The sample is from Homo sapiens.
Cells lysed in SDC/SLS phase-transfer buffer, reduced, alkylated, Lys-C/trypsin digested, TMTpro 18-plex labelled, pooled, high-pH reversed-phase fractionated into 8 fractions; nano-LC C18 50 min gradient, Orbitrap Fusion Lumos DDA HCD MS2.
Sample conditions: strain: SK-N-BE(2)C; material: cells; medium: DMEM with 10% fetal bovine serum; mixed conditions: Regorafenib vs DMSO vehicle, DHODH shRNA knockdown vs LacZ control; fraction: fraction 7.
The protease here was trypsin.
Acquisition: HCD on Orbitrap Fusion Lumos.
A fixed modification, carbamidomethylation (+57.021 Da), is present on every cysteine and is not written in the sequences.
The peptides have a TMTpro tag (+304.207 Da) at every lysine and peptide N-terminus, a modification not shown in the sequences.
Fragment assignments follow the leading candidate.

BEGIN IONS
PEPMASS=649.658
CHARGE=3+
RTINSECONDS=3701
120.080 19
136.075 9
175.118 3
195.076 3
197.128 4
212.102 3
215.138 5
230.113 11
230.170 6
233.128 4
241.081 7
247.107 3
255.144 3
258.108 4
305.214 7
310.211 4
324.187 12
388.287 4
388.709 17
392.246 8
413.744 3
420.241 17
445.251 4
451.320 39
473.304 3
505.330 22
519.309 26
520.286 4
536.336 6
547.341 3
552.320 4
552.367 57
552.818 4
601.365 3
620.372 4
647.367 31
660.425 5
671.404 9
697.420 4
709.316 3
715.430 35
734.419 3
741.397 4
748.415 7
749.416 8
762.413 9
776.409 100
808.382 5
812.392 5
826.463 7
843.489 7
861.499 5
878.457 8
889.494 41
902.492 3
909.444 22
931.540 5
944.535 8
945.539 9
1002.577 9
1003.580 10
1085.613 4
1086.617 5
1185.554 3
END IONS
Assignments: [(120.08, "immonium F"), (136.08, "immonium Y"), (175.12, "y1"), (255.14, "y2-NH3"), (305.21, "cleaved tag"), (392.25, "b1"), (505.33, "b2"), (520.29, "y4"), (734.42, "a4"), (762.41, "b4"), (812.39, "y6"), (909.44, "y7"), (1185.55, "y9")]
Ranked matches:
#1 SLPCFEPYEFTPR 99%
Modifications: only the fixed ones; Formula: C84[13C]7H132N18[15N]2O25S; Intensity explained: 17%; Bonds covered: 7 of 12; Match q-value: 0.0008; Protein match: DNA-directed RNA polymerase I subunit RPA1 (POLR1A, O95602); Location: 934-946; Protein's organism: Homo sapiens; Precursor neutral mass: 1945.952 Da; Order not shown by the fragments: P3-C4, F5-E6, Y8-E9, F10-P12
Probable co-eluting peptide: DVQELLTQYTK, 3+, precursor 649.37. Ions: y1 451.32, b2 519.31, y2 552.37, b3 647.37, y3 715.43, b4 776.41, y4 843.49, b5 889.49, y5 944.54, b6 1002.58